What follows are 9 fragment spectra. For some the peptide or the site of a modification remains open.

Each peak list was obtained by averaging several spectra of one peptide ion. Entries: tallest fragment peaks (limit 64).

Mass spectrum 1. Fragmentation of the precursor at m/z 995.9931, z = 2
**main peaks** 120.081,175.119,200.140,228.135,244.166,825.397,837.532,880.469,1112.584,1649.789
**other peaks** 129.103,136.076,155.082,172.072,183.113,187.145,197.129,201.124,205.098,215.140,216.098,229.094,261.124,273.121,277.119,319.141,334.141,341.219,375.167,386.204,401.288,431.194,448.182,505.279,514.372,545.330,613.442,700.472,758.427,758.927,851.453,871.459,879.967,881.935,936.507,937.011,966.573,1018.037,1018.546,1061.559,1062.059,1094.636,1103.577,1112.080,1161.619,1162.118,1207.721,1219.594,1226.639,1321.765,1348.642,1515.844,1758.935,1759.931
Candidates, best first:
1. N[+0.9840]IIPGFENC[+57.0215]DATILSTPK - 0.90
PTMs: deamidation on N1 and carbamidomethylation on C9 | Matched intensity: 17% | Organism: Escherichia coli
Peaks accounted for:
mz,ion
244.166,y2
545.330,y5
1219.594,y11
1348.642,y12
1649.789,y15
825.397,y15²⁺
881.935,y16²⁺
129.103,y1-H2O
201.124,a2
120.081,imm. F

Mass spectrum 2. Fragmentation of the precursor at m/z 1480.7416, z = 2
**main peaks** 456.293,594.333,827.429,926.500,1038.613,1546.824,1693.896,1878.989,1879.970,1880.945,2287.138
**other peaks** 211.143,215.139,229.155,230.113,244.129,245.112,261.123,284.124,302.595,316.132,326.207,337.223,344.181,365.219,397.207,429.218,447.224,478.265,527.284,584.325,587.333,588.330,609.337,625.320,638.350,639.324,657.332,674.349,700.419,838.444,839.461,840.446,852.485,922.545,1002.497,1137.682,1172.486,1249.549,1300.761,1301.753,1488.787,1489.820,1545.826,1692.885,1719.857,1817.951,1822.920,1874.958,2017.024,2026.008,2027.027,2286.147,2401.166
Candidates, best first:
1. MTTLLN[+0.9840]PYFGEFGGMYVPQILMPALR - 0.99
PTMs: deamidation on N6 | Matched intensity: 38% | Organism: Escherichia coli
Peaks accounted for:
mz,ion
456.293,y4
587.333,y5
700.419,y6
1038.613,y9
1137.682,y10
1545.826,y14
1692.885,y15
2026.008,y18
2286.147,y20
2401.166,y21
447.224,b4
838.444,y15-NH3²⁺
316.132,b3-H2O
429.218,b4-H2O
657.332,b6-H2O
588.330,y5 M+1
1546.824,y14 M+1
1693.896,y15 M+1

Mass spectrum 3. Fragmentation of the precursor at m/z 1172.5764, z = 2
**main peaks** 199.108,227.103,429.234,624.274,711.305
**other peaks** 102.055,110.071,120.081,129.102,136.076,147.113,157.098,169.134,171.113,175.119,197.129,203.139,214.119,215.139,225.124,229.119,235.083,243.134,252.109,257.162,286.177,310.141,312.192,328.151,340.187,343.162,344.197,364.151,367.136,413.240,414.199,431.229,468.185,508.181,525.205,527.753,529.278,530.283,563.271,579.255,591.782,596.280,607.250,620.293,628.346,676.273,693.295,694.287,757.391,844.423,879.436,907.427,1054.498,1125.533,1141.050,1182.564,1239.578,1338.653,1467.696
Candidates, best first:
1. NHDTGVSPVFAGGVEYAITPEIA - 0.99
PTMs: none | Matched intensity: 90% | Organism: Escherichia coli
Peaks accounted for:
mz,ion
203.139,y2
429.234,y4
530.283,y5
252.109,b2
367.136,b3
468.185,b4
525.205,b5
624.274,b6
711.305,b7
907.427,b9
1054.498,b10
1125.533,b11
563.271,b11²⁺
1182.564,b12
591.782,b12²⁺
1239.578,b13
620.293,b13²⁺
1338.653,b14
1467.696,b15
235.083,b2-NH3
508.181,b5-NH3
607.250,b6-NH3
693.295,b7-H2O
596.280,a6
879.436,a9
129.102,internal-GV-CO
157.098,internal-GV
169.134,internal-PV-CO
171.113,internal-TP-CO
197.129,internal-PV
199.108,internal-TP
214.119,internal-GGV
215.139,internal-IT
225.124,internal-EI-H2O
227.103,internal-PE
229.119,internal-VE
243.134,internal-EI
286.177,internal-AIT
310.141,internal-TPE-H2O
312.192,internal-ITP
328.151,internal-TPE
340.187,internal-PEI
343.162,internal-GGVE
344.197,internal-PVF
364.151,internal-EYA
431.229,internal-SPVF
529.278,internal-PVFAGG
102.055,imm. E
110.071,imm. H
120.081,imm. F
136.076,imm. Y
694.287,b7-H2O M+1

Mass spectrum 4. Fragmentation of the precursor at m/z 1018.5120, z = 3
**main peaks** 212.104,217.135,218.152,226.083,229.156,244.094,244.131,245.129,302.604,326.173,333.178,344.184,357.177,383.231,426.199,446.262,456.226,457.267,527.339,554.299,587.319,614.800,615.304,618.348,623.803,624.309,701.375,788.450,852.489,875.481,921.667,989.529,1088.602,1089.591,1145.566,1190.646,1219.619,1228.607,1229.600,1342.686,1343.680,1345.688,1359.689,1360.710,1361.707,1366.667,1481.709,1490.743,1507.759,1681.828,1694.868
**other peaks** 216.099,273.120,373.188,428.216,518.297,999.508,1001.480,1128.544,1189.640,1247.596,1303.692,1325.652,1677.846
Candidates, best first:
1. PFGATINN[+0.9840]TTQTLWFGNTVNSAVTAIDAK - 0.60
2. PFGATINNTTQTLWFGN[+0.9840]TVNSAVTAIDAK - 0.25
3. PFGATIN[+0.9840]NTTQTLWFGNTVNSAVTAIDAK - 0.10
Too few site-determining ions to place the modification firmly.
Organism: Escherichia coli
Peaks accounted for (top candidate):
mz,ion
218.152,y2
333.178,y3
446.262,y4
618.348,y6
788.450,y8
875.481,y9
989.529,y10
1088.602,y11
1189.640,y12
1303.692,y13
1507.759,y15
245.129,b2
373.188,b4
587.319,b6
701.375,b7
1247.596,b12
1490.743,y15-NH3
456.226,b5-H2O
1128.544,b11-H2O
1229.600,b12-H2O
1342.686,b13-H2O
217.135,a2
216.099,internal-NT
273.120,internal-GNT
1089.591,y11 M+1
1190.646,y12 M+1
1343.680,b13-H2O M+1

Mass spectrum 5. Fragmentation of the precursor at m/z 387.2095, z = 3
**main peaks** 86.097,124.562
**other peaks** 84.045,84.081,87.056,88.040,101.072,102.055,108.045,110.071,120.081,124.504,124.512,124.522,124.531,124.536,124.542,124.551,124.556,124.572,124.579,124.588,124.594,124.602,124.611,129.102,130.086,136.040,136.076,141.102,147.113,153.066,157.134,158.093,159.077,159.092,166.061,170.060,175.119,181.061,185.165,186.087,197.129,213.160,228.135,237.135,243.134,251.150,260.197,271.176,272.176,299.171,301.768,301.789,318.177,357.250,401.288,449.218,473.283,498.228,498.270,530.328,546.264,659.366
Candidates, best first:
1. NALTTLPMGGGK - 0.99
PTMs: none | Matched intensity: 31% | Organism: Escherichia coli
Peaks accounted for:
mz,ion
147.113,y1
318.177,y4
449.218,y5
186.087,b2
299.171,b3
129.102,y1-H2O
130.086,y1-NH3
87.056,a1
158.093,a2
271.176,a3
84.081,imm. K-NH3
86.097,imm. L/I

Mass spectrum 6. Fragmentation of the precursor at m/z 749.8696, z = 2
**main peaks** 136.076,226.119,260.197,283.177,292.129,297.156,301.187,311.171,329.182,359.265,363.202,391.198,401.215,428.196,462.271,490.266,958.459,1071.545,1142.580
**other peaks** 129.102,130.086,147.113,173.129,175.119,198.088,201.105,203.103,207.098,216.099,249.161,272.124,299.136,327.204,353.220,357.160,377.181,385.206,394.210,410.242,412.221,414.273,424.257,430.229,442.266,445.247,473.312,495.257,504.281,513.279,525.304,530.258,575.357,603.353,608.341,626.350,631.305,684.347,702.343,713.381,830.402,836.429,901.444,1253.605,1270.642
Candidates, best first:
1. MPQALGAQATEPER - 0.99
PTMs: none | Matched intensity: 32% | Organism: Escherichia coli
Peaks accounted for:
mz,ion
175.119,y1
401.215,y3
530.258,y4
631.305,y5
702.343,y6
830.402,y7
901.444,y8
958.459,y9
1071.545,y10
1142.580,y11
1270.642,y12
684.347,y13²⁺
357.160,b3
428.196,b4
1253.605,y12-NH3
201.105,a2
297.156,internal-PQA
410.242,internal-PQAL

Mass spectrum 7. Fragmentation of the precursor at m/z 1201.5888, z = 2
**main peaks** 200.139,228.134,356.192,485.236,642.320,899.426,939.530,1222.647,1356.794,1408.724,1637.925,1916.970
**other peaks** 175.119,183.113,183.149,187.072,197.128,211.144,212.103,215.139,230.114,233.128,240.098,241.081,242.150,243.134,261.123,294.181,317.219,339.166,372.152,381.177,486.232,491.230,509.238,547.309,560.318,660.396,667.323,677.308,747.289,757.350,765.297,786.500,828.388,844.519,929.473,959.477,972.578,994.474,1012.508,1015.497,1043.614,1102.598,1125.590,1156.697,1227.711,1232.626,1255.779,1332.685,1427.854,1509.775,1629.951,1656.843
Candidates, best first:
1. N[+0.9840]LQEPYFTWPLIAADGGYAFK - 0.95
PTMs: deamidation on N1 | Matched intensity: 32% | Organism: Escherichia coli
Peaks accounted for:
mz,ion
294.181,y2
642.320,y6
757.350,y7
828.388,y8
899.426,y9
1012.508,y10
1125.590,y11
1222.647,y12
1408.724,y13
1509.775,y14
1656.843,y15
1916.970,y17
339.166,b3-H2O
509.238,internal-PYFT

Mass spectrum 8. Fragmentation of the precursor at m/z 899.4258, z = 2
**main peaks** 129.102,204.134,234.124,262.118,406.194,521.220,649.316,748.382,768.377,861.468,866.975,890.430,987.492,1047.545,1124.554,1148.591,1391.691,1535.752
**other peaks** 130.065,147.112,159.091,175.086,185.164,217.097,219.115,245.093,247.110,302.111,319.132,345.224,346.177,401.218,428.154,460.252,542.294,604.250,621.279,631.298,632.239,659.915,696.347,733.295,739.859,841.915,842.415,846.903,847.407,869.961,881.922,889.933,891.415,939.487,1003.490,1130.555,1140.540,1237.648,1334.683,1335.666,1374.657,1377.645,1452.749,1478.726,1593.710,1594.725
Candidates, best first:
1. N[+0.9840]FGSGWTWLVKN[+0.9840]SDGK - 0.99
PTMs: deamidation on N1 and deamidation on N12 | Matched intensity: 58% | Organism: Escherichia coli
Peaks accounted for:
mz,ion
147.112,y1
204.134,y2
406.194,y4
521.220,y5
649.316,y6
748.382,y7
861.468,y8
1047.545,y9
1148.591,y10
1334.683,y11
1391.691,y12
696.347,y12²⁺
1478.726,y13
739.859,y13²⁺
1535.752,y14
768.377,y14²⁺
841.915,y15²⁺
1594.725,b14
129.102,y1-H2O
631.298,y6-H2O
245.093,b2-H2O
302.111,b3-H2O
632.239,b6-H2O
733.295,b7-H2O
1374.657,b12-H2O
890.430,precursor-H2O²⁺
401.218,internal-TWL
159.091,imm. W
842.415,y15²⁺ M+1
1335.666,y11 M+1

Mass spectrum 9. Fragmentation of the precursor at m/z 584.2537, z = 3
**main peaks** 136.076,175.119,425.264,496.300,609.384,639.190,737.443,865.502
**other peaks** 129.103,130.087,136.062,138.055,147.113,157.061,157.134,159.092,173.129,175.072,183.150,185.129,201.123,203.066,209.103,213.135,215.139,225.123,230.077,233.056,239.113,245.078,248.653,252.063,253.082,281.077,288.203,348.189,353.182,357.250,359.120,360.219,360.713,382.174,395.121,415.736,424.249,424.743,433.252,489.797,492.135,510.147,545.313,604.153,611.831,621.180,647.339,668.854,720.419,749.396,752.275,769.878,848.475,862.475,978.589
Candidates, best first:
1. MS[+79.9663]DN[+0.9840]DELQQIAHLR - 0.99
PTMs: phosphorylation on S2 and deamidation on N4 | Matched intensity: 55% | Organism: Escherichia coli
Peaks accounted for:
mz,ion
175.119,y1
288.203,y2
425.264,y3
213.135,y3²⁺
496.300,y4
248.653,y4²⁺
609.384,y5
737.443,y6
865.502,y7
433.252,y7²⁺
978.589,y8
489.797,y8²⁺
611.831,y10²⁺
720.419,y6-NH3
360.713,y6-NH3²⁺
848.475,y7-NH3
424.743,y7-NH3²⁺
545.313,y9-H2O²⁺
157.134,internal-IA-CO
185.129,internal-IA
209.103,internal-AH
245.078,internal-DE

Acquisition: The material is from Escherichia coli. Fragmentation was done with HCD.